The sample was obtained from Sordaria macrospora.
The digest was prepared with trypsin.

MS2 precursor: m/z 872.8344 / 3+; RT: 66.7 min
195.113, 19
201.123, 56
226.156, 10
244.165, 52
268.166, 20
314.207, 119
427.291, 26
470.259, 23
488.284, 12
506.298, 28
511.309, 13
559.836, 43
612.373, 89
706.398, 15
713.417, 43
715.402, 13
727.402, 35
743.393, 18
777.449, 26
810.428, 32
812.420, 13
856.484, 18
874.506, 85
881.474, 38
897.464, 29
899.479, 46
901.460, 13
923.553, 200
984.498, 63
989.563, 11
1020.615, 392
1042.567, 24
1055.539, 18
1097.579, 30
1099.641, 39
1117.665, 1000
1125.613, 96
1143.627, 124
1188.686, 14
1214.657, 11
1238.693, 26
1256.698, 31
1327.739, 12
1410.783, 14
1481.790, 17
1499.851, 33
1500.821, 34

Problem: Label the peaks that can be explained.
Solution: 244.165 is y2, 612.373 is y6, 713.417 is y7, 923.553 is y9, 1020.615 is y10, 1117.665 is y11, 1188.686 is y12, 201.123 is b2, 314.207 is b3, 427.291 is b4, 1042.567 is b10, 1143.627 is b11, 1256.698 is b12, 1327.739 is b13, 1499.851 is b15, 226.156 is y2-H2O, 1099.641 is y11-H2O, 1125.613 is b11-H2O, 1238.693 is b12-H2O, 1410.783 is b14-H2O, 706.398 is b14-NH3++, 195.113 is internal PP, 506.298 is internal PPPIT

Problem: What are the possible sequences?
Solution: SLIISSPSKETLATAPPPITPGTLPK 99%